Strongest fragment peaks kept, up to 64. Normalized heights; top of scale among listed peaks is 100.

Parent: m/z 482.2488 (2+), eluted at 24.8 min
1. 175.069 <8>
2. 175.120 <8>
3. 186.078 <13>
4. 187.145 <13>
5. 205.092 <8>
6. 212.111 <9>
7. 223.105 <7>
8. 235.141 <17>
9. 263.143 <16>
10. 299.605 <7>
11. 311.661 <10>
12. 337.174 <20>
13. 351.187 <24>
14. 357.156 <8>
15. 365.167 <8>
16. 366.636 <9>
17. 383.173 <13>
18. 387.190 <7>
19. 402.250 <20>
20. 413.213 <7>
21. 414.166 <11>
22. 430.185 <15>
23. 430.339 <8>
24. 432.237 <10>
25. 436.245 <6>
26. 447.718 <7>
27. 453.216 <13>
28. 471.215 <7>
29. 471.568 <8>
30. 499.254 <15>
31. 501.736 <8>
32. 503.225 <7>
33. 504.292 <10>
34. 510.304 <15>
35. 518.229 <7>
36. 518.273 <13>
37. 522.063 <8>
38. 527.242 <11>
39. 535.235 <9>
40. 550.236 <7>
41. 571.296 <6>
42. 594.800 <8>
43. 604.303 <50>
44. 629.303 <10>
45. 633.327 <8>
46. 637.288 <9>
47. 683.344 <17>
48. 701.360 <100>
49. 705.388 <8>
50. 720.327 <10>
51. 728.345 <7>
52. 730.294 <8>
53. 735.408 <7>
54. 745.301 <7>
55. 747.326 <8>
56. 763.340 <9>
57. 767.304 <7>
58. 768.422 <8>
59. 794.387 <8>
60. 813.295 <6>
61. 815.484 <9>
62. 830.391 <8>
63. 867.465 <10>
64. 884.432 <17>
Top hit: VYPSDNIR, moderate, 80%
Measured neutral mass: 962.483 Da
What each peak is: 175.12 [y1] | 402.25 [y3] | 604.30 [y5] | 701.36 [y6] | 351.19 [y6 2+] | 263.14 [b2] | 499.25 [y4-H2O] | 683.34 [y6-H2O] | 235.14 [a2] | 414.17 [internal-PSDN]

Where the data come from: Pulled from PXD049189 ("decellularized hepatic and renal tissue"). Sampled organism(s): Mus musculus. Proteolysis was carried out with trypsin. The spectra were recorded on impact II.